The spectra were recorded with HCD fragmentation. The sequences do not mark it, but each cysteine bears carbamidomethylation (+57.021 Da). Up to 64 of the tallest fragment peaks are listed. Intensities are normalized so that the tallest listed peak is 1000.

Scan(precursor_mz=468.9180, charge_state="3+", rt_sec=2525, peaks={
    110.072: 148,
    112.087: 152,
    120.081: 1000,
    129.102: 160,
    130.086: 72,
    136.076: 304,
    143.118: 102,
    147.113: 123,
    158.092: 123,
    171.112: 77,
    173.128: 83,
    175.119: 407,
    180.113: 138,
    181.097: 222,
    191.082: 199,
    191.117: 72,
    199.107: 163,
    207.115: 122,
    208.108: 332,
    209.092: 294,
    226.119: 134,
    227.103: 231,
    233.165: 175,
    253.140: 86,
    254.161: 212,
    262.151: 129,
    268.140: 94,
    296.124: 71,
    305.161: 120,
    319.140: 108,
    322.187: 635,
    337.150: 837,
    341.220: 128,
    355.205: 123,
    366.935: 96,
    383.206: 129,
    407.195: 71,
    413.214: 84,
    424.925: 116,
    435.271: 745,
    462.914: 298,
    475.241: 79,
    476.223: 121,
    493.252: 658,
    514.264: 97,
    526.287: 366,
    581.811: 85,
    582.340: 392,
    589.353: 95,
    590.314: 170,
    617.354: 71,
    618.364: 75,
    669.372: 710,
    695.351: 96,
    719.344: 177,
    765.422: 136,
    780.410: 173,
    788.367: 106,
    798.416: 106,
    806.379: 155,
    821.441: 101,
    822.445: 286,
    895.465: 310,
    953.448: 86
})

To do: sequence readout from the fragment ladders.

Precursor record: m/z 468.9180 | charge 3+ | neutral mass 1403.732 Da.

The y series goes from the C-terminus, and its starting value is water plus a proton (19.018):
y1 175.119: +156.101 = R
y2 322.187: +147.068 = F
y3 435.271: +113.084 = L/I
y4 582.340: +147.069 = F
y5 669.372: +87.032 = S
y6 798.416: +129.044 = E
y7 895.465: +97.049 = P
From: last y ion; to: whole peptide (MH+); difference: 509.27 = an unresolved gap

Together the steps give [509.27]PESFLFR, with each open stretch written as its mass. L stands for leucine or isoleucine, which have the same mass.

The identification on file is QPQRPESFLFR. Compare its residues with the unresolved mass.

Gap 509.27 -> QPQR (509.271)
The whole peptide comes to 1403.731 Da, against 1403.732 measured.

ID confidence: 0.99
Explained peaks: immonium F 120.081; b3-NH3 337.150; y3 435.271; y5 669.372; b4-NH3 493.252; y2 322.187; y1 175.119; y4 582.340; y8++ 526.287; b2-H2O 208.108; y7 895.465; parent-H2O+++ 462.914; b2-NH3 209.092; internal-PE 227.103; internal-RP 254.161; b6-NH3 719.344; y6-H2O 780.410; y9++ 590.314; internal-PE-CO 199.107; b7-NH3 806.379; immonium R-NH3 112.087; b2 226.119; internal-RPE 383.206; y1-NH3 158.092; y2-NH3 305.161; y6 798.416; internal-PQRPES 695.351; b8-NH3 953.448